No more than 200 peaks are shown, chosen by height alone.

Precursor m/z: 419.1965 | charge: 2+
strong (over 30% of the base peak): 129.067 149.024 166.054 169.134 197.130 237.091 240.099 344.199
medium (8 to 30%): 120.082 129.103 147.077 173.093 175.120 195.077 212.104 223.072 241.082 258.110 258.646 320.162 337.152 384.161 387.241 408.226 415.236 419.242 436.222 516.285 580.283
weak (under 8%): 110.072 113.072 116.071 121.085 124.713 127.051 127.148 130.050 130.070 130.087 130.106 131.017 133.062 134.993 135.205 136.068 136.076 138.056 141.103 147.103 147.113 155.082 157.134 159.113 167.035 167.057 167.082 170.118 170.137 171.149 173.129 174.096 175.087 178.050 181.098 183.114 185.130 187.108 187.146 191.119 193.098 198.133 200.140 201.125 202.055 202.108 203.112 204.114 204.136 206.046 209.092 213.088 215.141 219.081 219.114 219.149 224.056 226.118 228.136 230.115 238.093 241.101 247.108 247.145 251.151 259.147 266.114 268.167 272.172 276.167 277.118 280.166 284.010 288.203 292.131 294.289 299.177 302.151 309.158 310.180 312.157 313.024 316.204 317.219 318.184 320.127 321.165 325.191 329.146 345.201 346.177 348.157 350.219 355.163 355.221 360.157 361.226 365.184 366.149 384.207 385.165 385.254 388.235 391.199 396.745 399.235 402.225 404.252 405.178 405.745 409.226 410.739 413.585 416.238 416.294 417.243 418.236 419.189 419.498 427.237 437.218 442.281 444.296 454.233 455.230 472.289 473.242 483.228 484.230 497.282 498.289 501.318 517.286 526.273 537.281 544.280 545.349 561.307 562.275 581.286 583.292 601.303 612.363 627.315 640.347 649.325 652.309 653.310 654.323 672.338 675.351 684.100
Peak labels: 166.054 -> y1, 237.091 -> y2, 384.161 -> y3, 483.228 -> y4, 580.283 -> y5, 258.110 -> b2, 355.163 -> b3, 454.233 -> b4, 601.303 -> b5, 672.338 -> b6, 173.093 -> y2-64, 219.081 -> y2-18, 320.162 -> y3-64, 366.149 -> y3-18, 516.285 -> y5-64, 240.099 -> b2-18, 241.082 -> b2-17, 337.152 -> b3-18, 436.222 -> b4-18, 583.292 -> b5-18, 654.323 -> b6-18, 230.115 -> a2, 318.184 -> int VFA, 325.191 -> int QPV, 344.199 -> int PVF, 415.236 -> int PVFA, 120.082 -> F immonium, 121.085 -> F immonium iso1, 167.057 -> y1 iso1, 174.096 -> y2-64 iso1, 238.093 -> y2 iso1, 241.101 -> b2-18 iso1, 321.165 -> y3-64 iso1, 345.201 -> int PVF iso1, 385.165 -> y3 iso1, 416.238 -> int PVFA iso1, 417.243 -> int PVFA iso2, 484.230 -> y4 iso1, 517.286 -> y5-64 iso1, 581.286 -> y5 iso1
Hits:
  EQPVFAM[Oxidation] | 0.99
Elemental formula: C37H56N8O12S
Monoisotopic mass: 836.3738 Da
Cleavages seen: 5 of 6
Taxon: Homo sapiens
Neutral mass: 836.378 Da
Stretches of unproven order: E1-Q2

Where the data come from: Taxon: Homo sapiens. Which fragmentation method? HCD.